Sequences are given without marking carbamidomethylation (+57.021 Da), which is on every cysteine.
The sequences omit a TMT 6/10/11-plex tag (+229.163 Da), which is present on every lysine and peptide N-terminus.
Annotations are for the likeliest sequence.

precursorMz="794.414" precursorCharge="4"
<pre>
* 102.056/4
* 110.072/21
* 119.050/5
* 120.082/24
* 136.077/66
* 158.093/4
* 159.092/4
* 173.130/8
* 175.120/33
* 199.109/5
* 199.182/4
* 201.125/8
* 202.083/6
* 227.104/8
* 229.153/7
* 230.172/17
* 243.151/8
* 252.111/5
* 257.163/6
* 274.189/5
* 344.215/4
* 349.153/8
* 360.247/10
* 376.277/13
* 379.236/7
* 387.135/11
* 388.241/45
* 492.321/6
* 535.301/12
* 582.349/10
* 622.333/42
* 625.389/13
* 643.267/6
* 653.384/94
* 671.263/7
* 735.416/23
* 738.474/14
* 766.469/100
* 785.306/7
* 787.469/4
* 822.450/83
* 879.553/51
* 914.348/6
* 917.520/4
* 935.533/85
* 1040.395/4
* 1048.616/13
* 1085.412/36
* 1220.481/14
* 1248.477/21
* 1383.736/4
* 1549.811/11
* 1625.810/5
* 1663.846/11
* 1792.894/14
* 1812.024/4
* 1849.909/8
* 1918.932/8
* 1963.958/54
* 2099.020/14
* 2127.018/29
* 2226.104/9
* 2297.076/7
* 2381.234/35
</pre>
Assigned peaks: {"E immonium": 102.056, "H immonium": 110.072, "F immonium": 120.082, "Y immonium": 136.077, "y1-NH3+": 158.093, "int(IS-CO)": 173.130, "y1+": 175.120, "int(TP)": 199.109, "int(IS)": 201.125, "int(SN)": 202.083, "int(PE)": 227.104, "cleaved tag": 230.172, "int(HN)": 252.111, "y2-NH3+": 257.163, "y2+": 274.189, "int(SNF)": 349.153, "a2+": 360.247, "int(PPAL)": 379.236, "int(PEC)": 387.135, "b2+": 388.241, "int(PPALL)": 492.321, "y4+": 535.301, "b4+": 582.349, "y5+": 622.333, "a5+": 625.389, "b5+": 653.384, "int(PECFH)": 671.263, "y6+": 735.416, "a6+": 738.474, "b6+": 766.469, "int(PECFHN)": 785.306, "y7+": 822.450, "b7+": 879.553, "y8-H2O+": 917.520, "y8+": 935.533, "y9+": 1048.616, "b12+": 1549.811, "b13+": 1663.846, "b14+": 1792.894, "b15+": 1849.909, "b16+": 1963.958, "a17+": 2099.020, "b17+": 2127.018}
Best match: GTPPALLPECFHNEGNYIISLSNFVR (confident)
Calculated monoisotopic mass: 3173.6171 Da
Cleavages seen: 18 of 25
Organism: Cupriavidus necator
Order not fixed by the main ion series: G1-T2, P8-H12, N23-F24

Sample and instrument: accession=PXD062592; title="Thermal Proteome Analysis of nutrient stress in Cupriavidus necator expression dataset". Taxonomy: Cupriavidus necator H16. Sample conditions: strain: H16; material: cells. Proteins were digested with trypsin. Instrument of acquisition: Q Exactive. Fragments with a clear isotope pattern were recalculated as singly charged ions.